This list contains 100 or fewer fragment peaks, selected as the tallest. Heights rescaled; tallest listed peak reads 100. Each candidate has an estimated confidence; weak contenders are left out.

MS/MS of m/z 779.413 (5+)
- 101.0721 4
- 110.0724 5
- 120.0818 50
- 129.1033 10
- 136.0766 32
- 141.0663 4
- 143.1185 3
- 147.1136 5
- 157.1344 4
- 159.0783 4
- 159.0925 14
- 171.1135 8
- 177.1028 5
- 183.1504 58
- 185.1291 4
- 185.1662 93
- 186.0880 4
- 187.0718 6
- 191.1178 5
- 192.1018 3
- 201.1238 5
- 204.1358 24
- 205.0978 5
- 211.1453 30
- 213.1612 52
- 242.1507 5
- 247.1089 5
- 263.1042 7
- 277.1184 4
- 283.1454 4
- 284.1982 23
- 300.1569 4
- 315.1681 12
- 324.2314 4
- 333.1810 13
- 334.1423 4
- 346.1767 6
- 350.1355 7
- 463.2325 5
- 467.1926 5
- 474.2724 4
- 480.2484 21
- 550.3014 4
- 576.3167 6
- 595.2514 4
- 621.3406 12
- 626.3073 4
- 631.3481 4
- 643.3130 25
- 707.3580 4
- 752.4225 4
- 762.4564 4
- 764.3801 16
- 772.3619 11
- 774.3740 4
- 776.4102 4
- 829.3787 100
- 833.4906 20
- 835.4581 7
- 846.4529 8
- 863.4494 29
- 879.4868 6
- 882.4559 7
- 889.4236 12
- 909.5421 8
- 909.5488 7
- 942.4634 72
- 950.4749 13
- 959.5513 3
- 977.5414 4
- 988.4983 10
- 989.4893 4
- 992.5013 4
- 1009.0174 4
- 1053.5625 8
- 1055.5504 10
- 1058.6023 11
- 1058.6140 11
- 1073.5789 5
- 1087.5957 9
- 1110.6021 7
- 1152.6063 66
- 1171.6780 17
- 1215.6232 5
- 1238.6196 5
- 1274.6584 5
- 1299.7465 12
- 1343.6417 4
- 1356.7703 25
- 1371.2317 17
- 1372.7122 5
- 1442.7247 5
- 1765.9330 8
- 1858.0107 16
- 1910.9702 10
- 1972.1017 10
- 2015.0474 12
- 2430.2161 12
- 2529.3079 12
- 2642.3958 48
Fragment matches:
147.1136  y1+ +K
204.1358  y2+ +G
333.1810  y3+ +E
480.2484  y4+ +F
643.3130  y5+ +Y
772.3619  y6+ +E
829.3787  y7+ +G
942.4634  y8+ +L
1055.5504  y9+ +I
1152.6063  y10+ +P
2015.0474  y18+
988.4983  y26+++
213.1612  b2+ +VI
284.1982  b3+ +A
762.4564  b7+
833.4906  b8+ +A
1058.6023  b10+ +PQ
1171.6780  b11+ +I
1299.7465  b12+ +Q
1356.7703  b13+ +G
752.4225  b14++ +F
1765.9330  b16+ +FD
2642.3958  b24+
1371.2317  b25++ +V
129.1033  y1-H2O+
315.1681  y3-H2O+
185.1662  a2+
143.1185  int. LG-CO
157.1344  int. IA-CO
159.0783  int. GE-CO
171.1135  int. LG
177.1028  int. GF-CO
183.1504  int. IP-CO
185.1291  int. IA
186.0880  int. QG
187.0718  int. GE
205.0978  int. GF
211.1453  int. IP
242.1507  int. QI
263.1042  int. FD
277.1184  int. FE
300.1569  int. ALD
324.2314  int. IPI
334.1423  int. FEG
350.1355  int. GEY
463.2325  int. PIDH
467.1926  int. GFFD
576.3167  int. PIDHL
707.3580  int. PIDHLM
101.0721  immonium Q
110.0724  immonium H
120.0818  immonium F
136.0766  immonium Y
Candidate: VIALDLHAPQIQGFFDIPIDHLMGVPILGEYFEGK
Estimated probability: 0.99
Modified residues: none
Formula: C184H278N42O49S
Intensity explained: 74%
Protein's organism: Bacillus subtilis
Neutral mass: 3892.029 Da
Residues the ladder does not order: V1-I2, L4-H7, F15-D16, P18-G24

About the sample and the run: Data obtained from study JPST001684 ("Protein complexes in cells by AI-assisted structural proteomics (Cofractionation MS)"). Species of origin: Bacillus subtilis subsp. subtilis str. 168. Conditions of this sample: strain: 168. Proteolytic enzyme: trypsin. Measured on Q Exactive.